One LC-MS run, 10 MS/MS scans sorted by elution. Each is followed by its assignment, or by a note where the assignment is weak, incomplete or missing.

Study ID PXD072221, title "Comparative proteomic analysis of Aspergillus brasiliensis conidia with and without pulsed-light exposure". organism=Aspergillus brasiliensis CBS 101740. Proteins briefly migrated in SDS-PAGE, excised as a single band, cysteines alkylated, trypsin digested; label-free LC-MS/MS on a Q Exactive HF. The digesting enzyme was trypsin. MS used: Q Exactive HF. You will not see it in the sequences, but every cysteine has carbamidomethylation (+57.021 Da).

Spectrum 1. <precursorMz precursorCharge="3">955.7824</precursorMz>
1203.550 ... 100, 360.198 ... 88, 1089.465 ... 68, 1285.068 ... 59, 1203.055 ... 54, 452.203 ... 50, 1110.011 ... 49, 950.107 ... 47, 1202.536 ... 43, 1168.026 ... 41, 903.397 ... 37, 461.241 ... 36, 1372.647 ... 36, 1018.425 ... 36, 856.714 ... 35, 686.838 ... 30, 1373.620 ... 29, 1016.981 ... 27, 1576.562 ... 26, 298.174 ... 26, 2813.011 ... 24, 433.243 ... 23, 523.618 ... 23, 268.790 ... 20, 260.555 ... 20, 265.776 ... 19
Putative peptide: SPIYADGESKETSQGIIADHQYDGQR, probability 0.90
Chemical formula: C121H185N35O46
Precursor error: +1.4 ppm
Matched intensity: 75%
Source protein: Catalase (ASPBRDRAFT_130627, A0A1L9UD77)
Protein positions: 597-622
Residues the ladder does not order: S1-I3, A5-D6, G7-E8, S9-Q14, G15-I16, H20-D23, G24-R26
Assignments: 298.174 b3+, 360.198 y3+, 433.243 a4+, 452.203 y7++, 461.241 b4+, 686.838 y12++, 856.714 y23+++, 903.397 y7+, 950.107 precursor-NH3+++, 1016.981 y18++, 1018.425 y8+, 1089.465 y9+, 1110.011 y20++, 1202.536 y10+, 1203.055 y22++, 1203.550 y22++ M+1, 1372.647 y12+

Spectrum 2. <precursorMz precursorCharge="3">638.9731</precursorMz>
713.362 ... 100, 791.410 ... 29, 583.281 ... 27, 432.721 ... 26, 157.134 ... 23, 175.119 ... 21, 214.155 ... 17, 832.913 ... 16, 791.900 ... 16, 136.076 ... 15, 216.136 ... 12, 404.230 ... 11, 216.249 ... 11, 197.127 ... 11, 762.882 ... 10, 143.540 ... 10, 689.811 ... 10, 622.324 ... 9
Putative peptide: GEM[Oxidation]GVFLVSDGSERPYR, probability 0.90
Chemical formula: C82H127N23O28S
Precursor error: +1.7 ppm
Matched intensity: 61%
Source protein: NADH-quinone oxidoreductase subunit D domain-containing protein (ASPBRDRAFT_116210, A0A1L9UXA8)
Protein positions: 418-434
Residues the ladder does not order: G1-M3, F6-L7, V8-D10, G11-Y16
Assignments: 136.076 imm Y, 175.119 y1+, 432.721 y7++, 583.281 y10++, 713.362 y12++, 762.882 y13++, 791.410 y14++

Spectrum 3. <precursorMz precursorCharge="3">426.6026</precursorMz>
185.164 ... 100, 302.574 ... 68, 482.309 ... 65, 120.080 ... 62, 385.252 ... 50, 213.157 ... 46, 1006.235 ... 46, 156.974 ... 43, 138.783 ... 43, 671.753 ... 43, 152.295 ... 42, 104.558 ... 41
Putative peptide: LVIIAANTPPLR, probability 0.90
Chemical formula: C59H104N16O15
Precursor error: -0.6 ppm
Matched intensity: 40%
Source protein: Ribosomal protein eL8/eL30/eS12/Gadd45 domain-containing protein (ASPBRDRAFT_186548, A0A1L9U6N6)
Protein positions: 43-54
Residues the ladder does not order: L1-V2, I3-T8, P10-R12
Assignments: 185.164 a2+, 213.157 b2+, 385.252 y3+, 482.309 y4+

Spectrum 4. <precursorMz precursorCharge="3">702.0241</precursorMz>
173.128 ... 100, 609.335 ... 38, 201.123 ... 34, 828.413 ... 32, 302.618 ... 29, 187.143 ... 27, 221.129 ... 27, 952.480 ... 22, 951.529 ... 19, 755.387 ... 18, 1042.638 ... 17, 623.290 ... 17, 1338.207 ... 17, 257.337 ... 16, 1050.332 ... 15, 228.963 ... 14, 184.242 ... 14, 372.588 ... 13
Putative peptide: SITFFDSAFHQTLPEHVK, probability 0.60; or other, probability 0.40
Assignments: 173.128 a2+, 201.123 b2+, 609.335 y5+, 828.413 y14++, 951.529 y8+, 952.480 y16++

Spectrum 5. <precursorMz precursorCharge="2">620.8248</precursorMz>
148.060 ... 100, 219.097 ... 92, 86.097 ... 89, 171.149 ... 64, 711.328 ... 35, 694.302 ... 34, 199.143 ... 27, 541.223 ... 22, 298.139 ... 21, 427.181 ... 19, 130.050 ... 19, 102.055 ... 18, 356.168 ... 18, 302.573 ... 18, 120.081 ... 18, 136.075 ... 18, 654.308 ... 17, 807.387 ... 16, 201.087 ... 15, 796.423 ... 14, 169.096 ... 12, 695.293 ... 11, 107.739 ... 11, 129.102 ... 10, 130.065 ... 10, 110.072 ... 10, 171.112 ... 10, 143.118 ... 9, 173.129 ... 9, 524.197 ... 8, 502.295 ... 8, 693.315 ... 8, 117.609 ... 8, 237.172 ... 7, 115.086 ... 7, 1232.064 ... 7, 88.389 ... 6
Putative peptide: VVPAEENLGLAE, probability 0.90
Chemical formula: C54H89N13O20
Precursor error: +0.3 ppm
Matched intensity: 66%
Source protein: Pyruvate kinase (ASPBRDRAFT_29814, A0A1L9UMT3)
Protein positions: 515-526
Residues the ladder does not order: P3-N7, L8-L10
Assignments: 86.097 imm L/I, 102.055 imm E, 130.050 y1-H2O+, 143.118 internal-LG-CO, 148.060 y1+, 169.096 internal-PA, 171.112 internal-LG, 171.149 a2+, 199.143 b2+, 201.087 y2-H2O+, 219.097 y2+, 298.139 internal-PAE, 427.181 internal-PAEE, 502.295 y5+, 541.223 internal-PAEEN, 654.308 internal-PAEENL

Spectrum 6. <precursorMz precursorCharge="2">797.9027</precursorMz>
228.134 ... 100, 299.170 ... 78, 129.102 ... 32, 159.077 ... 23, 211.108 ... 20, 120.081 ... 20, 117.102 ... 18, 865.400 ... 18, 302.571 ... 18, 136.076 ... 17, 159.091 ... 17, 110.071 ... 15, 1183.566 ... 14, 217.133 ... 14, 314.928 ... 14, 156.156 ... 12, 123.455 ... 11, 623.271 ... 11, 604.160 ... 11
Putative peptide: VQAISDYEKELASAA, probability 0.60; or other, probability 0.40
Assignments: 136.076 imm Y, 159.077 internal-AS, 211.108 b2-NH3+, 228.134 b2+, 299.170 b3+, 1183.566 y11+

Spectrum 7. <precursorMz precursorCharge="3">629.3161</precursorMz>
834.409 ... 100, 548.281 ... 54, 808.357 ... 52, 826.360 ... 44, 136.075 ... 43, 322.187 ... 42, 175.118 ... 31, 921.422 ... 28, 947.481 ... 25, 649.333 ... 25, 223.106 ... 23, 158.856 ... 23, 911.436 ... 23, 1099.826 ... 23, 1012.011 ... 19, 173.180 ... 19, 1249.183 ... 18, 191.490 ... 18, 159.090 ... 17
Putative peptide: HGPWFGGSLLGQTPEFR, probability 0.90
Chemical formula: C88H124N24O23
Precursor error: -0.3 ppm
Matched intensity: 62%
Source protein: Actin (ASPBRDRAFT_44667, A0A1L9UFP9)
Protein positions: 394-410
Residues the ladder does not order: H1-S8, G11-Q12, P14-E15
Assignments: 159.090 imm W, 175.118 y1+, 322.187 y2+, 548.281 y4+, 649.333 y5+, 808.357 b8-H2O+, 826.360 b8+, 834.409 y7+, 947.481 y8+

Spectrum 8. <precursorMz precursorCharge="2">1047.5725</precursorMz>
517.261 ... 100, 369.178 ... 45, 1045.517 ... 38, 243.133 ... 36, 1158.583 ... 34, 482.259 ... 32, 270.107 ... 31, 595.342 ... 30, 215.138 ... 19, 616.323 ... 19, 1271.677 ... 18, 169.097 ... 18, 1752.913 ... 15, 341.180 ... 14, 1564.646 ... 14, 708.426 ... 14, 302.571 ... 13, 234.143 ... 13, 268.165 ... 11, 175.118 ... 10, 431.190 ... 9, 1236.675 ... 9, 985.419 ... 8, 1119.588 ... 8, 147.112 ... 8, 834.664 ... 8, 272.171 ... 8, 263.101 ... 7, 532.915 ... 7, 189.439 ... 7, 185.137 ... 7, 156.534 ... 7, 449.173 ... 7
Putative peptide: ELVPGDVIIIGEGSVVPADSK, probability 0.90
Chemical formula: C93H156N22O32
Precursor error: +2.3 ppm
Matched intensity: 75%
Source protein: Plasma membrane ATPase (ASPBRDRAFT_131155, A0A1L9UCL1)
Protein positions: 217-237
Residues the ladder does not order: E1-L2, P4-I8, G11-V15, P17-D19
Assignments: 147.112 y1+, 169.097 internal-PA, 215.138 a2+, 234.143 y2+, 243.133 b2+, 268.165 internal-VPA, 270.107 internal-PGD, 369.178 internal-VPGD, 482.259 internal-PGDVI, 517.261 y5+, 595.342 internal-PGDVII, 616.323 y6+, 1045.517 y11+, 1158.583 y12+, 1271.677 y13+, 1752.913 y18+

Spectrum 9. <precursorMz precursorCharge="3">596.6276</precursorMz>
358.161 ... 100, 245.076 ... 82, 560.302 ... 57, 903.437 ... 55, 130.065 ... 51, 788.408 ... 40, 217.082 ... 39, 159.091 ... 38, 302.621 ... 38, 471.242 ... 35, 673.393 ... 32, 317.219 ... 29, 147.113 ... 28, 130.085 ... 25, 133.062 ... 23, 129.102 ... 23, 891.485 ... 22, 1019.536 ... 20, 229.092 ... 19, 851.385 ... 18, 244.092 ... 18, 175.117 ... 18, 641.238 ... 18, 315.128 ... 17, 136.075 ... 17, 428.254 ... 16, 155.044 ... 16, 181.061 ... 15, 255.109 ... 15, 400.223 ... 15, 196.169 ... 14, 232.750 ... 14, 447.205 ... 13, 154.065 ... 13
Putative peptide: DELLWEVDDLDQAVK, probability 0.99
Chemical formula: C79H122N18O29
Precursor error: -0.9 ppm
Matched intensity: 64%
Source protein: Phosphatidylserine decarboxylase (ASPBRDRAFT_49221, A0A1L9U396)
Protein positions: 13-27
Residues the ladder does not order: D1-E2, W5-V7, D11-Q12, A13-V14
Assignments: 129.102 y1-H2O+, 130.085 y1-NH3+, 147.113 y1+, 159.091 imm W, 217.082 a2+, 244.092 internal-DQ, 245.076 b2+, 315.128 internal-DQA, 317.219 y3+, 358.161 b3+, 428.254 y4-NH3+, 471.242 b4+, 560.302 y5+, 673.393 y6+, 788.408 y7+, 903.437 y8+

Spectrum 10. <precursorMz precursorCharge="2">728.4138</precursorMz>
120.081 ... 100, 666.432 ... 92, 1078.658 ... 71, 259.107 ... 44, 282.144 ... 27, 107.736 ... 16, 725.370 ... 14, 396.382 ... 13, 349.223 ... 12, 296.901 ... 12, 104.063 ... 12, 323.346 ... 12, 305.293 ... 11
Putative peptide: [Acetyl]-SFTPTTLPALPLR, probability 0.60; or other, probability 0.40
Assignments: 120.081 imm F, 259.107 b2-H2O+, 666.432 y6+, 1078.658 y10+